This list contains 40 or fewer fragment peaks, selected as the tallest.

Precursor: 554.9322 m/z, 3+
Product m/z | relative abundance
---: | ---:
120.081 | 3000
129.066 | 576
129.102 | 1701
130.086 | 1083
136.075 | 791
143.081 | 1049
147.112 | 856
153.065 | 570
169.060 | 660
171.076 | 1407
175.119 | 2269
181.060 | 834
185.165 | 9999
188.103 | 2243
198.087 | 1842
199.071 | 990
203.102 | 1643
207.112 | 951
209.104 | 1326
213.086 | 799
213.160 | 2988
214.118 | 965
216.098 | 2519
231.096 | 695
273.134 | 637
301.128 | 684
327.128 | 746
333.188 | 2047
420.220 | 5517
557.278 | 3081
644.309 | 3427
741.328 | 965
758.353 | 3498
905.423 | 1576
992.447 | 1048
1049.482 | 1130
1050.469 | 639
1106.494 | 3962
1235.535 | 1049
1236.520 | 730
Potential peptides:
- IVNTEGGSFNSHSGTR [0.99]
Modified residues: none; Precursor mass error: -0.6 ppm; Share of listed intensity explained: 78%; Cleavages seen: 11 of 15; Neutral mass: 1661.775 Da; Order taken from the database: I1-V2, N3-T4, E5-G6, G14-T15
Peak labels: 185.165 a2; 420.220 y4; 1106.494 b11; 758.353 b8; 644.309 y6; 557.278 y5; 120.081 Imm-F; 213.160 b2; 216.098 internal-NT; 175.119 y1; 188.103 internal-NT-CO; 333.188 y3; 198.087 internal-NT-H2O; 203.102 internal-TE-CO; 905.423 b9; 1049.482 y10; 1235.535 y12; 992.447 y9; 214.118 internal-VN; 741.328 b8-NH3; 213.086 internal-TE-H2O; 231.096 internal-TE

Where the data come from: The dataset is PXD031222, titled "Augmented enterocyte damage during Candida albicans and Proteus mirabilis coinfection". The study covers Candida albicans and Proteus mirabilis HI4320. Experimental condition: strain: HI4320; medium: KBM cell culture medium; treatment: none (unconditioned medium); time: 5 h. Digestion: trypsin. Note that the instrument was Q Exactive HF.